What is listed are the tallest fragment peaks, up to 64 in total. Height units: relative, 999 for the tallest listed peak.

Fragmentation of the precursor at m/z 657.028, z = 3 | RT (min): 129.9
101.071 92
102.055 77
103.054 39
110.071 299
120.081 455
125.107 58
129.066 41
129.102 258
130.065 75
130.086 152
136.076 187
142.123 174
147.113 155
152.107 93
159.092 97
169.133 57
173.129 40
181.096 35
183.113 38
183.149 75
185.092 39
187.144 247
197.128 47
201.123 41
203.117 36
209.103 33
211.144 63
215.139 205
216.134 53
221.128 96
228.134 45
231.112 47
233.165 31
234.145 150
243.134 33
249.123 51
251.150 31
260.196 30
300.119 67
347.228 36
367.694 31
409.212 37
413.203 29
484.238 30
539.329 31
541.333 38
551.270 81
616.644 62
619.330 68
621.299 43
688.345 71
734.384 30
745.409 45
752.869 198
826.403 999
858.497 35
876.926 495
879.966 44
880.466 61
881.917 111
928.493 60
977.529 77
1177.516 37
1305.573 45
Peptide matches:
1. LPSDIAHLTYLEELNLK, very strong
PTMs: none; Calculated mass: 1968.0568 Da; Explained intensity: 26%; Bond coverage: 8 of 16; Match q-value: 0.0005; Precursor neutral mass: 1968.062 Da
Identified fragments: 110.07: immonium H, 129.10: y1-H2O, 136.08: immonium Y, 147.11: y1, 130.09: y1-NH3, 102.06: immonium E, 183.15: a2, 619.33: y16+++, 211.14: b2, 880.47: y15++ 13C, 928.49: y16++, 745.41: y6, 879.97: y15++, 858.50: y7, 367.69: b7++, 260.20: y2, 734.38: b7, 413.20: b4

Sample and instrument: The sample under study is from Brugia malayi. Sample details: material: microfilariae; time: microfilariae; treatment: PNGase F deglycosylation in 18O water; extract: total tryptic peptides (no enrichment). The protease here was trypsin. MS/MS on Q Exactive, fragmentation by HCD.